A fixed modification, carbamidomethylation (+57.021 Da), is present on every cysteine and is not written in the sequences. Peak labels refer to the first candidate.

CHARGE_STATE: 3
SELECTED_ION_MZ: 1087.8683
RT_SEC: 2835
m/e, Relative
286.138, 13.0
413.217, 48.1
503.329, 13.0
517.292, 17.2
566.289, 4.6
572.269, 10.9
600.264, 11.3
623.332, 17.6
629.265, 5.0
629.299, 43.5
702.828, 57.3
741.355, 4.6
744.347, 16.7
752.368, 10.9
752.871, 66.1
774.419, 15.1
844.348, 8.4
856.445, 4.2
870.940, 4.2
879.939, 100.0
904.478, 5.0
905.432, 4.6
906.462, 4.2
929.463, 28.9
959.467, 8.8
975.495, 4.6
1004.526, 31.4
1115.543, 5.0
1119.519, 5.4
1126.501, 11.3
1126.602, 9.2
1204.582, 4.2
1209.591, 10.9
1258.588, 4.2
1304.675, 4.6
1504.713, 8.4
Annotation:
y9	905.432
y12	1204.582
y18++	879.939
y19++	929.463
b3	286.138
b6	600.264
y13-NH3	1258.588
y13-H2O++	629.299
y18-H2O++	870.940
b12-H2O	1126.501
a6	572.269
internal-PPAF	413.217
Best hit: DAVDQAGADTSIIFVPPAFAADAIMEAADAGIK - weak, 60%
Neutral mass: 3260.583 Da

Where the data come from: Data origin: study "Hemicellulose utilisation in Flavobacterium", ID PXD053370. Material from Flavobacterium sp. F52 was analysed. The proteins had been digested by trypsin. Spectra from Orbitrap Fusion.